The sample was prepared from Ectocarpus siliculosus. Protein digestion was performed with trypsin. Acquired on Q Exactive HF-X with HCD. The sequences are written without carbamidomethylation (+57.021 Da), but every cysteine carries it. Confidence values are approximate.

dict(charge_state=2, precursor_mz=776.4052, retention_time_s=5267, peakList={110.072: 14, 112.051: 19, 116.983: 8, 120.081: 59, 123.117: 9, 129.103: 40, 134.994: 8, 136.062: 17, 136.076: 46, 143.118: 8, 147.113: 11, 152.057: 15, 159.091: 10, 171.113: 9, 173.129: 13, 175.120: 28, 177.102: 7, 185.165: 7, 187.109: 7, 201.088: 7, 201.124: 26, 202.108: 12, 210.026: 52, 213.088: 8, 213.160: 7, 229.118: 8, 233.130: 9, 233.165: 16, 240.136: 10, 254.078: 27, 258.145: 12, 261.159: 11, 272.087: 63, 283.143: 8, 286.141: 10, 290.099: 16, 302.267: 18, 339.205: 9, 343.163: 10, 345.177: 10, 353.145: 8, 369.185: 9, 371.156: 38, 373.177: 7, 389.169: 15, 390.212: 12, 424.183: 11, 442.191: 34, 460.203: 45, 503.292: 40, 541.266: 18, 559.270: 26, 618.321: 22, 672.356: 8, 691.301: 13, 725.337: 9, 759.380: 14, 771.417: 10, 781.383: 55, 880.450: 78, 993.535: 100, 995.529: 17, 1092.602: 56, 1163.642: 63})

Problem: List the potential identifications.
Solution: DSSVAVIVYDITNR
Match probability: 0.99

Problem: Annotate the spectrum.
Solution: y1 175.120, y3 390.212, y4 503.292, y5 618.321, y6 781.383, y7 880.450, y8 993.535, y9 1092.602, y10 1163.642, b3 290.099, b4 389.169, b5 460.203, b6 559.270, b7 672.356, b8 771.417, b3-H2O 272.087, b4-H2O 371.156, b5-H2O 442.191, b6-H2O 541.266, internal VA-CO 143.118, internal VA 171.113, internal VI-CO 185.165, internal SV 187.109, internal DI-CO 201.124, internal VI 213.160, internal DI 229.118, internal SVA-H2O 240.136, internal SVA 258.145, internal SSVA 345.177, imm(Y) 136.076

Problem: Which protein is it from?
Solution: Rab6, RAB family GTPase (Rab6, D7FMQ4), residues 93 to 106.

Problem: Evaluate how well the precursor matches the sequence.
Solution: With a calculated m/z of 776.4043, the error comes to +1.2 ppm.